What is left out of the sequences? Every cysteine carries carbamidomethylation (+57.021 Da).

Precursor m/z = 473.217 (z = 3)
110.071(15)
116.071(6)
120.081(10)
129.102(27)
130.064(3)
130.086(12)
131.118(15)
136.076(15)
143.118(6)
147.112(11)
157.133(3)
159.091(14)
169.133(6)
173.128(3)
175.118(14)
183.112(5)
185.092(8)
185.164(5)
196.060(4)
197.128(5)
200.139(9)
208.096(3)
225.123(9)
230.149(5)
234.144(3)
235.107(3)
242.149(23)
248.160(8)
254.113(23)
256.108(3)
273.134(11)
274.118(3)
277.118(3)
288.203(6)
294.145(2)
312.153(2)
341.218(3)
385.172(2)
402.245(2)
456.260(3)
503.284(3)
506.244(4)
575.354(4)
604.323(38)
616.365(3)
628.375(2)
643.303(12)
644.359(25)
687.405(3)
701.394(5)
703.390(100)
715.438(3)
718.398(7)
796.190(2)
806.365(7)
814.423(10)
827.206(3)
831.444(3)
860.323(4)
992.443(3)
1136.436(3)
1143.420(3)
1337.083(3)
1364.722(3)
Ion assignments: y1-H2O (129.10), imm. Y (136.08), imm. H (110.07), imm. W (159.09), y5 (643.30), y1-NH3 (130.09), y1 (147.11), y2 (248.16), y6 (806.37), y2-NH3^2+ (116.07), y2-H2O (230.15), y4 (506.24), y7 (992.44), b3-NH3 (294.15), PVD internal (312.15)
Putative IDs:
1. NPVDWYHEETK (prob. 99%)
From protein: Signal peptidase complex subunit 1 (A0A3Q0KBS6); Residues: 79-89; Precursor neutral mass: 1416.629 Da; Residues whose order the peaks leave open: N1-D4
Apparently also in the isolation window: LQVMANIR (2+, m/z 472.77): y1 (175.12), b2 (242.15), y2 (288.20), b3 (341.22), y3 (402.25), y5 (604.32), y6 (703.39), y7 (831.44)

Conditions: Sampled organism(s): Schistosoma mansoni. Sample conditions: material: esophageal fragment of adult worm; time: adult, 45 days after mouse infection. For digestion, trypsin was used. Spectrometer: Q Exactive HF.